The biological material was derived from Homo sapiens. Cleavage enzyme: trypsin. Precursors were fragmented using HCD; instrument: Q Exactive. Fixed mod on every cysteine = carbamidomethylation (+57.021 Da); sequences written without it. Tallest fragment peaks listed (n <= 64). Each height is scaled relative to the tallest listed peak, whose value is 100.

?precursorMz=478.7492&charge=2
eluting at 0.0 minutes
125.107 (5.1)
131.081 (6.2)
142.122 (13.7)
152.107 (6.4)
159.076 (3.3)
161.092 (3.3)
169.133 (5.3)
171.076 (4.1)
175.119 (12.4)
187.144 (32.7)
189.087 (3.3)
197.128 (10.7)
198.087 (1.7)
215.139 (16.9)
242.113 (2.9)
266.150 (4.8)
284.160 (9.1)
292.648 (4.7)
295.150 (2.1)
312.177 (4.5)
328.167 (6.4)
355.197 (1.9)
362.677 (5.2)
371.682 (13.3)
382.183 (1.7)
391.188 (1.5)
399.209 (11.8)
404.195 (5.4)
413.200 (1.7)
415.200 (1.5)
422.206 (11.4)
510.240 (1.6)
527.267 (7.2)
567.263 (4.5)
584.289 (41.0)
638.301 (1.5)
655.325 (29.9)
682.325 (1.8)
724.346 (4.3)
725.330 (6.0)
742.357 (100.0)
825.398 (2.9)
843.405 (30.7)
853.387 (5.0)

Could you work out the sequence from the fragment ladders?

Precursor (2+) at m/z 478.7492: neutral mass 955.484 Da.

With water plus a proton (19.018) as the starting point, the y ladder from the C-terminus reads:
y1 175.119: +156.101 = R
y2 312.177: +137.058 = H
y3 399.209: +87.032 = S
y4 527.267: +128.058 = Q
y5 584.289: +57.022 = G
y6 655.325: +71.036 = A
y7 742.357: +87.032 = S
y8 843.405: +101.048 = T
MH+ exceeds the last y ion by 113.09, corresponding to L/I

Result: LTSAGQSHR, 955.484 Da (calculated). Caveat: nothing in these steps tells L from I.

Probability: 0.99
What each peak is:
175.119 → y1
312.177 → y2
399.209 → y3
527.267 → y4
584.289 → y5
292.648 → y5^2
655.325 → y6
328.167 → y6^2
742.357 → y7
371.682 → y7^2
843.405 → y8
422.206 → y8^2
215.139 → b2
295.150 → y2-NH3
382.183 → y3-NH3
510.240 → y4-NH3
567.263 → y5-NH3
638.301 → y6-NH3
724.346 → y7-H2O
725.330 → y7-NH3
362.677 → y7-H2O^2
825.398 → y8-H2O
413.200 → y8-H2O^2
197.128 → b2-H2O
284.160 → b3-H2O
355.197 → b4-H2O
187.144 → a2
131.081 → int. SA-CO
159.076 → int. SA
161.092 → int. TS-CO
171.076 → int. TS-H2O
189.087 → int. TS